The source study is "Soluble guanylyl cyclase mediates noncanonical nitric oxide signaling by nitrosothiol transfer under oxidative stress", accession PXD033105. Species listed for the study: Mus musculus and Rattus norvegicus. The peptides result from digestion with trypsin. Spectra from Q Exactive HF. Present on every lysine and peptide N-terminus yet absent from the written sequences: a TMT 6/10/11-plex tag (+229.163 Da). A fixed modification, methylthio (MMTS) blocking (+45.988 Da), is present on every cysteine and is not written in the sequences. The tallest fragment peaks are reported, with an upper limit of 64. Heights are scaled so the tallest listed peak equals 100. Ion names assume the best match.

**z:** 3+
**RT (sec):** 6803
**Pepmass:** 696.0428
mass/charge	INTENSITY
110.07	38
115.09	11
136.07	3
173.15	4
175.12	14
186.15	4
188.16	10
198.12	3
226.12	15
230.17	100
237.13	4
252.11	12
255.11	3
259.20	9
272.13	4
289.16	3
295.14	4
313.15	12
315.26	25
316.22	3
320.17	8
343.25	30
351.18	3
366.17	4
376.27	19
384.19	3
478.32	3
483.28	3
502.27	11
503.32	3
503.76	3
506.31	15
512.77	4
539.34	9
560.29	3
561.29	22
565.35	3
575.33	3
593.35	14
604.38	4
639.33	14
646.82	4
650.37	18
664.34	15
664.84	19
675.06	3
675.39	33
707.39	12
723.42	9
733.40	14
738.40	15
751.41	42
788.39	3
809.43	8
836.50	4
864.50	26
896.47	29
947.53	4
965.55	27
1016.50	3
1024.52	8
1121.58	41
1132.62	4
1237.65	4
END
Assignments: 175.12 is y1 | 289.16 is y2 | 502.27 is y4 | 639.33 is y5 | 320.17 is y5²⁺ | 738.40 is y6 | 809.43 is y7 | 896.47 is y8 | 1024.52 is y9 | 512.77 is y9²⁺ | 1121.58 is y10 | 561.29 is y10²⁺ | 343.25 is b1 | 506.31 is b2 | 593.35 is b3 | 650.37 is b4 | 751.41 is b5 | 864.50 is b6 | 965.55 is b7 | 272.13 is y2-NH3 | 503.76 is y9-H2O²⁺ | 575.33 is b3-H2O | 733.40 is b5-H2O | 947.53 is b7-H2O | 315.26 is a1 | 478.32 is a2 | 565.35 is a3 | 723.42 is a5 | 836.50 is a6 | 198.12 is internal-PQ-CO | 226.12 is internal-PQ | 237.13 is internal-VH | 252.11 is internal-HN | 295.14 is internal-PQS-H2O | 313.15 is internal-PQS | 351.18 is internal-VHN | 384.19 is internal-PQSA | 110.07 is imm H | 136.07 is imm Y | 230.17 is whole tag
First choice: IYSGTLTPQSAVHNVNR, confident
Chemical formula: C88[13C]4H149N26[15N]O28
Error: -5.0 ppm
Bonds covered: 15 of 16
Source protein: Ribosome-releasing factor 2, mitochondrial (Gfm2, Q5BJP6)
Position in protein: 388-404
Precursor neutral mass: 2085.107 Da